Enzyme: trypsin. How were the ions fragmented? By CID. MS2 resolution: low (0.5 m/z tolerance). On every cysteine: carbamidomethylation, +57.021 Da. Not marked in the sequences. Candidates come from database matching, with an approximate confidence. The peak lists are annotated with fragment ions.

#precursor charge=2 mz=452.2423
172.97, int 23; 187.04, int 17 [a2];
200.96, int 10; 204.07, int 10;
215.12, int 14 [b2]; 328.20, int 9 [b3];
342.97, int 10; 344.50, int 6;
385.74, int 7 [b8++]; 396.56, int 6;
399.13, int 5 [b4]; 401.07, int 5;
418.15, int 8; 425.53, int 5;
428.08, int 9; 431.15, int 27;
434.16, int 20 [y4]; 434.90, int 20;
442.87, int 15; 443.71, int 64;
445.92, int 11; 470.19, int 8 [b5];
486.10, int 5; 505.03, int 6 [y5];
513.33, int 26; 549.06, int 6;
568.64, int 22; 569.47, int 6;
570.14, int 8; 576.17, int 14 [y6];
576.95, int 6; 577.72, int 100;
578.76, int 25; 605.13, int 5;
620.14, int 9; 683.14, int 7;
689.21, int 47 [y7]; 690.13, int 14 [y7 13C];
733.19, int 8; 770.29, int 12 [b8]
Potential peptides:
1. TLLAAGDKD (confidence 0.99)
PTMs: none
Chemical formula: C38H66N10O15
Intensity explained: 27%
Backbone bonds with an ion: 5 of 8
Neutral mass: 902.470 Da
Residues the ladder does not order: T1-L2, G6-K8